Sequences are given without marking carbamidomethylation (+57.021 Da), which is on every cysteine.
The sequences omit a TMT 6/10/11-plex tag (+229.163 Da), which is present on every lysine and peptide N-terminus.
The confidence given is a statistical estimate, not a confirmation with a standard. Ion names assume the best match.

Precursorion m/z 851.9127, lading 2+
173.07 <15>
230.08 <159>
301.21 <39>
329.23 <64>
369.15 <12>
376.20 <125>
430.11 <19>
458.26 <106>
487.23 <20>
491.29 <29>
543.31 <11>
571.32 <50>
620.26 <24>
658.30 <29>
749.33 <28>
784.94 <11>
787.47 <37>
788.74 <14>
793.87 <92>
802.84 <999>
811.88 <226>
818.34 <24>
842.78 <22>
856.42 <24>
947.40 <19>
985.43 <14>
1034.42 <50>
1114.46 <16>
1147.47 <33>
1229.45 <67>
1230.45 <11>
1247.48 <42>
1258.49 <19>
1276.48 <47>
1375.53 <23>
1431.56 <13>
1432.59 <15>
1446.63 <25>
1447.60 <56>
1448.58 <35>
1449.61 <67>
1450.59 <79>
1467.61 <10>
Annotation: y1 +K = 376.20, y2 +D = 491.29, y3 +E = 620.26, y4 +E = 749.33, b1 +V = 329.23, b2 +E = 458.26, b3 +L = 571.32, b4 +S = 658.30, b5 +E = 787.47, y5-H3PO4 = 818.34, y6-H3PO4 = 947.40, y7-H3PO4 = 1034.42, y8-H3PO4 = 1147.47, y9-H3PO4 = 1276.48, b6-H3PO4 = 856.42, b7-H3PO4 = 985.43, b9-H3PO4 = 1229.45, a1 = 301.21, a3 = 543.31, precursor-H3PO4++ = 802.84, precursor-H2O++ = 842.78, b9-H3PO4 13C = 1230.45
Peptide: VELSES(ph)EEDK
Probability correct: 0.99
Mods: phosphorylation on S6 | Elemental formula: C63[13C]8H118N13[15N]2O30P | Error: -0.4 ppm | Protein: Serine/arginine repetitive matrix protein 1 (SRRM1, Q8IYB3) | Organism: Homo sapiens | Neutral mass: 1701.811 Da

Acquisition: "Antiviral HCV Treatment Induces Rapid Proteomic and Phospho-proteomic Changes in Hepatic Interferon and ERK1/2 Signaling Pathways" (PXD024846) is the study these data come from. Taxon: Homo sapiens. Recorded for this sample: material: liver biopsy; clinical group: chronic hepatitis C virus infection; treatment: before and after direct-acting antiviral therapy mixed in TMT plex. Spectrometer: Orbitrap Fusion. MS2 resolution: low (0.5 m/z tolerance).